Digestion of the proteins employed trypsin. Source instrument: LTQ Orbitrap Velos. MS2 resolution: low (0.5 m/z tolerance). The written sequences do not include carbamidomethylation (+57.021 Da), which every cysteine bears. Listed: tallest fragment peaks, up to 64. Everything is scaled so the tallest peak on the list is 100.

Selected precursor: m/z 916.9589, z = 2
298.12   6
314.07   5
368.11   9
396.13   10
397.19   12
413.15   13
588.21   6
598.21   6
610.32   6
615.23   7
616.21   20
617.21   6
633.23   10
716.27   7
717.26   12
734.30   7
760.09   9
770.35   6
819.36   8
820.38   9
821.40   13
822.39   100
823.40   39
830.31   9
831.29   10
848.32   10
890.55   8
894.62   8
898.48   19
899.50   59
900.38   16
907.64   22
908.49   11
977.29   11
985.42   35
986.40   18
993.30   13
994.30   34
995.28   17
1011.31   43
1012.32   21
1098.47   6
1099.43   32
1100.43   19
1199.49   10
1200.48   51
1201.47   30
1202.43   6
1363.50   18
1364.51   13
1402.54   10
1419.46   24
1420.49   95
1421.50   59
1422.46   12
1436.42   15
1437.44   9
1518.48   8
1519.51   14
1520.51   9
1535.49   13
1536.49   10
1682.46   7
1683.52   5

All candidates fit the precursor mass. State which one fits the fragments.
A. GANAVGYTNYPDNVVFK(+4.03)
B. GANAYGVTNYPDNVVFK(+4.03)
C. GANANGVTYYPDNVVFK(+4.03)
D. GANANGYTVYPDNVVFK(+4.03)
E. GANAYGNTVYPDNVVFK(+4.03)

A
b and y ions matched in the spectrum: 20 for A, 17 for B, 13 for C, 13 for D and 13 for E.

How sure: 99%
Marked peaks: 298.12: y2, 397.19: y3, 610.32: y5, 822.39: y7, 985.42: y8, 1099.43: y9, 1200.48: y10, 1363.50: y11, 1420.49: y12, 1519.51: y13, 314.07: b4, 413.15: b5, 633.23: b7, 734.30: b8, 848.32: b9, 1011.31: b10, 1436.42: b14, 1535.49: b15, 1682.46: b16, 1402.54: y12-18, 396.13: b5-17, 615.23: b7-18, 616.21: b7-17, 716.27: b8-18, 717.26: b8-17, 830.31: b9-18, 831.29: b9-17, 993.30: b10-18, 994.30: b10-17, 1419.46: b14-17, 1518.48: b15-17, 907.64: precursor-18(2+), 617.21: b7-17+i, 823.40: y7+i, 986.40: y8+i, 995.28: b10-17+i, 1012.32: b10+i, 1100.43: y9+i, 1201.47: y10+i, 1364.51: y11+i, 1421.50: y12+i, 1437.44: b14+i, 1520.51: y13+i, 1536.49: b15+i, 1683.52: b16+i